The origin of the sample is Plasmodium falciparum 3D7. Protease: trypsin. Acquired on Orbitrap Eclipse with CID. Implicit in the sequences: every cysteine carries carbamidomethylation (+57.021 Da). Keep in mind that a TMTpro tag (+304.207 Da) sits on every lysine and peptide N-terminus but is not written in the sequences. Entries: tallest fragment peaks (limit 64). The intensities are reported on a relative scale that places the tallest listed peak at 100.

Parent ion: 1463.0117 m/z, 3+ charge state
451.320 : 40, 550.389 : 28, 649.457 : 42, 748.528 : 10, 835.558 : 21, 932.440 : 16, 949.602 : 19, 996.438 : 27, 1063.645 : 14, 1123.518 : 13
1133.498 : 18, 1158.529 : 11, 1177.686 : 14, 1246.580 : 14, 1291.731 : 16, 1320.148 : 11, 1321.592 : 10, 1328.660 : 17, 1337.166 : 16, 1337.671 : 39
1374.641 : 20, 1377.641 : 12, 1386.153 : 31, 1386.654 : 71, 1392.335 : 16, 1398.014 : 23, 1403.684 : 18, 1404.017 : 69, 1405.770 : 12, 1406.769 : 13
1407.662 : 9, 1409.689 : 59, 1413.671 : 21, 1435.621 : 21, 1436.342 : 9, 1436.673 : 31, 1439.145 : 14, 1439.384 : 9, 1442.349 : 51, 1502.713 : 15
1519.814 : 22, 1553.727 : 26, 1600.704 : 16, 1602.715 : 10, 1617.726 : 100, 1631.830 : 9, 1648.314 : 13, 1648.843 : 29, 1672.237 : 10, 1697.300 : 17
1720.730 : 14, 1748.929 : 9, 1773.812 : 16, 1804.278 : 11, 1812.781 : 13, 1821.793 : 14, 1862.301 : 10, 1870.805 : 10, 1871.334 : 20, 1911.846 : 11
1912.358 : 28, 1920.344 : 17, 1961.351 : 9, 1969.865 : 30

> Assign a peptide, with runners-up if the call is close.
M[+15.9949]NNNSDHLQQNGVMNLNS[+79.9663]NNVENNNNNNSVVVK [99%]

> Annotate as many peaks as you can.
y1 451.320, y2 550.389, y3 649.457, y4 748.528, y5 835.558, y6 949.602, y7 1063.645, y8 1177.686, y9 1291.731, y10 1405.770, y11 1519.814, y22(2+) 1386.153, b6 996.438, b7 1133.498, b8 1246.580, b9 1374.641, y12-17 1631.830, y22-98(2+) 1337.166, y22-17(2+) 1377.641, b6-64 932.440, y22-98(2+)+i 1337.671, y22(2+)+i 1386.654, y10+i 1406.769

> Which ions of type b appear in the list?
b6, b7, b8 and b9.

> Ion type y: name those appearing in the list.
y1, y2, y3, y4, y5, y6, y7, y8, y9, y10, y11 and y22.

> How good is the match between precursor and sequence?
Taking 1463.0194 as the calculated m/z, the error equals -5.3 ppm.

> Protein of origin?
Aminopeptidase N (M1AAP, O96935), residues 160 to 192.